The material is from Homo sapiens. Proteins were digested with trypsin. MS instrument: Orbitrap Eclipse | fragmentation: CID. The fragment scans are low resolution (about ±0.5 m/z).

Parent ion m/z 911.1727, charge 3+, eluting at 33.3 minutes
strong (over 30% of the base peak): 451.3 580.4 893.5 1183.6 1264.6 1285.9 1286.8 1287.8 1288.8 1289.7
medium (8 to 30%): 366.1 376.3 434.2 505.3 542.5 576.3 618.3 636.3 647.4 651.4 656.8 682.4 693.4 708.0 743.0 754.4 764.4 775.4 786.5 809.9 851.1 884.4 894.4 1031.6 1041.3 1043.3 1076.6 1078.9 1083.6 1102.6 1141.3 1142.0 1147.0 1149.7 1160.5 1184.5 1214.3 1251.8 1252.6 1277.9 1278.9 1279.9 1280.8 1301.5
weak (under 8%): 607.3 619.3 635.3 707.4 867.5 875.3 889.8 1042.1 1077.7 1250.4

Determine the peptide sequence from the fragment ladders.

Precursor m/z 911.1727 at 3+ works out to 2730.496 Da neutral mass.

The y ions, taken from the C-terminus, build up from water plus a proton (19.018):
y1 451.3: +432.3 = K(+304.21)
y2 580.4: +129.1 = E
y3 651.4: +71.0 = A
y4 1083.6: +432.2 = K(+304.21)
MH+ exceeds the last y ion by 1647.9, corresponding to a gap, not read here

b series | from N-terminus | start H+ (1.007):
b1 434.2: +433.2 = E with the terminal +304.21
b2 505.3: +71.1 = A
b3 576.3: +71.0 = A
b4 647.4: +71.1 = A
b5 775.4: +128.0 = Q
b7 1031.6: +256.2 = a mass that would fit Q + Q
b8 1160.5: +128.9 = E

Joining the ladders at b 1160.5 and y 1083.6: 488.4 = a gap, not read here

These steps get as far as [+304.2071]-EAAAQ<256.2>E<488.4>K[+304.2071]AEK[+304.2071], leaving the gaps open.

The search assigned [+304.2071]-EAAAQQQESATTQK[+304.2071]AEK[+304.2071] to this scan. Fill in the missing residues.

QQ accounts for the 256.2 gap (calc. 256.117).
SATTQ accounts for the 488.4 gap (calc. 488.223).
Its calculated mass is 2730.497 Da, and the precursor gives 2730.496.

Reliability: almost certain, 99%
Fragment ions: 451.3 [y1], 580.4 [y2], 1141.3 [b16^2+], 1041.3 [b14^2+], 1149.7 [y16^2+], 1076.6 [b15^2+], 786.5 [y9^2+], 651.4 [y3], 775.4 [b5], 576.3 [b3], 851.1 [y10^2+], 647.4 [b4], 434.2 [b1], 505.3 [b2], 743.0 [y8^2+], 656.8 [y6^2+], 1078.9 [y14^2+], 1160.5 [b8], 1031.6 [b7], 1043.3 [y13^2+], 1083.6 [y4], 542.5 [y4^2+], 707.4 [y7^2+]